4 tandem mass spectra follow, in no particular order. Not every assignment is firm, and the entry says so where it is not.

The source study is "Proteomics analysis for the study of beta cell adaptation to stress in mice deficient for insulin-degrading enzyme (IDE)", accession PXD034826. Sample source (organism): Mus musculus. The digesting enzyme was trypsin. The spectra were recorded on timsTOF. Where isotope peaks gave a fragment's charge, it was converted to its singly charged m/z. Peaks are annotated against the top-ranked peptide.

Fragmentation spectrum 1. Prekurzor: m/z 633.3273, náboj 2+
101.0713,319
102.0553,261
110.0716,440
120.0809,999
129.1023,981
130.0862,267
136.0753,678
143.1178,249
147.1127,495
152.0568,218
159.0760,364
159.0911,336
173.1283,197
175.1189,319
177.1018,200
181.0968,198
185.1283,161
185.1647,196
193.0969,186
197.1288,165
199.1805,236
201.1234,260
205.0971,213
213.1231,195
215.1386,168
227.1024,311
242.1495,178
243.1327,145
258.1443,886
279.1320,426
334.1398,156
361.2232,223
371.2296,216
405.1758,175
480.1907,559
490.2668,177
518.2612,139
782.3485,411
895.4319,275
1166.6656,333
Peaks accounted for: no ion series assigned
Best hit: no reliable match

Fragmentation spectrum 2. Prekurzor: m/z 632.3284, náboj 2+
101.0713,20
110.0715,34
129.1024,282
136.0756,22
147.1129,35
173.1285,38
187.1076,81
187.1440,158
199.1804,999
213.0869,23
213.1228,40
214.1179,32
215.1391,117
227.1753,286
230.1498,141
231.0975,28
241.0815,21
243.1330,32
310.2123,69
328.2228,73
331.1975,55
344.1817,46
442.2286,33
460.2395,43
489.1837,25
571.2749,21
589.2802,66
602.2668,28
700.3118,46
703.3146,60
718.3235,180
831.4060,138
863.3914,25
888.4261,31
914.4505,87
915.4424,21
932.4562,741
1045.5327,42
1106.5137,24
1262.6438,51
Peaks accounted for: no ion series assigned
Best hit: no peptide assigned

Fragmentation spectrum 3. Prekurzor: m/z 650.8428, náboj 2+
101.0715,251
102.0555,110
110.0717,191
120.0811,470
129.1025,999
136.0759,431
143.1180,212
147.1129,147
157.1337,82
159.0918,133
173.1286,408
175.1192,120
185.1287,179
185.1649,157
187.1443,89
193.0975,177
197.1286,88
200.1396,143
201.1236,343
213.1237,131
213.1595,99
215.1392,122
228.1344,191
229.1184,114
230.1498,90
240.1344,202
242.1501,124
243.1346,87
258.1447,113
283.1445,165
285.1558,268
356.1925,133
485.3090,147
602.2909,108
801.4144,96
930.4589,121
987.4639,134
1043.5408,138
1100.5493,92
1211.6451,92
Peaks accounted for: no ion series assigned
Best hit: no reliable match

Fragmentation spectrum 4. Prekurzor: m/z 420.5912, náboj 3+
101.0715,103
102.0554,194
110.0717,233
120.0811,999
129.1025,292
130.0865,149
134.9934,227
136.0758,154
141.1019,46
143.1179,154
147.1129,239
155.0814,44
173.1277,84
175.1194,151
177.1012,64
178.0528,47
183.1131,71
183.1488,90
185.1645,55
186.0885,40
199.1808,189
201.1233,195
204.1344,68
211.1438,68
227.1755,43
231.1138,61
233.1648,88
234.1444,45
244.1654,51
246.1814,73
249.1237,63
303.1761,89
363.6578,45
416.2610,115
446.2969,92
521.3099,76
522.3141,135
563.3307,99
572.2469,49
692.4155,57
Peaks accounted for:
101.07  Q immonium
110.07  H immonium
175.12  y1
199.18  a2
227.18  b2
522.31  y4
692.42  y6
Best hit: ILQGGVGIPHIR, probability 0.70